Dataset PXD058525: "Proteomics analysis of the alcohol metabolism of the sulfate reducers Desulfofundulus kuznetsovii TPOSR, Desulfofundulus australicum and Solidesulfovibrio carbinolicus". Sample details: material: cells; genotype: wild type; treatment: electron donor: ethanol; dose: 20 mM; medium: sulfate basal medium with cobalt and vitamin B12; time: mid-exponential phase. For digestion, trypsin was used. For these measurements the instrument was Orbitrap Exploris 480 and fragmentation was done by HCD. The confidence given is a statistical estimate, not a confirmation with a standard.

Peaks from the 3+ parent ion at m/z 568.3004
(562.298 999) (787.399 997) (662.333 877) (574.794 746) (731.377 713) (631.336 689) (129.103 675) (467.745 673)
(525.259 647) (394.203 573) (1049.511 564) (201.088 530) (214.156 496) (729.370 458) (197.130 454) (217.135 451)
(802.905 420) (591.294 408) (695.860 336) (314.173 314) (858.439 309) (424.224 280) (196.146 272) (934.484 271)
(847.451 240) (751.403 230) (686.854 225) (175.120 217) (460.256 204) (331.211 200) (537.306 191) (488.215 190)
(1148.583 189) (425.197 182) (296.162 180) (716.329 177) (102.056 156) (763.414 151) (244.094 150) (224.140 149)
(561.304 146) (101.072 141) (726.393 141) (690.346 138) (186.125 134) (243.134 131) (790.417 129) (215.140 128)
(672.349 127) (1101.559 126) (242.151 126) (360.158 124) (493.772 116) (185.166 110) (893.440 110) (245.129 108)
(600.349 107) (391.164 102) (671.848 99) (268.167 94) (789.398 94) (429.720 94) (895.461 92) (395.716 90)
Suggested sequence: QLAELVDSGKAMEGVR - secure, 99%
Mods: none; Formula: C71H123N21O25S; Theoretical neutral mass: 1701.8720 Da; Mass error: +4.3 ppm; Order not fixed by the main ion series: Q1-L2, G14-V15
Labelled peaks:
(562.298 999) [p-18^3] (787.399 997) [?] (662.333 877) [y6] (574.794 746) [y11^2] (731.377 713) [y14^2] (631.336 689) [y12^2] (129.103 675) [?] (467.745 673) [y9^2]
(525.259 647) [y10^2] (394.203 573) [?] (1049.511 564) [y10] (201.088 530) [internal AE] (214.156 496) [a2] (729.370 458) [?] (197.130 454) [?] (217.135 451) [?]
(802.905 420) [?] (591.294 408) [y5] (695.860 336) [y13^2] (314.173 314) [internal LAE] (858.439 309) [?] (424.224 280) [y8^2] (196.146 272) [?] (934.484 271) [y9]
(847.451 240) [y8] (751.403 230) [b7-18] (686.854 225) [b13^2] (175.120 217) [y1] (460.256 204) [y4] (331.211 200) [y3] (537.306 191) [b5-18] (488.215 190) [?]
(1148.583 189) [y11] (425.197 182) [?] (296.162 180) [b3-17] (716.329 177) [?] (102.056 156) [E immonium] (763.414 151) [?] (244.094 150) [?] (224.140 149) [b2-18]
(561.304 146) [?] (101.072 141) [a1] (726.393 141) [?] (690.346 138) [?] (186.125 134) [internal GK] (243.134 131) [internal EL] (790.417 129) [?] (215.140 128) [internal EL-28]
(672.349 127) [?] (1101.559 126) [?] (242.151 126) [b2] (360.158 124) [?] (493.772 116) [?] (185.166 110) [?] (893.440 110) [?] (245.129 108) [?]
(600.349 107) [?] (391.164 102) [?] (671.848 99) [?] (268.167 94) [?] (789.398 94) [?] (429.720 94) [?] (895.461 92) [b9-18] (395.716 90) [y7^2]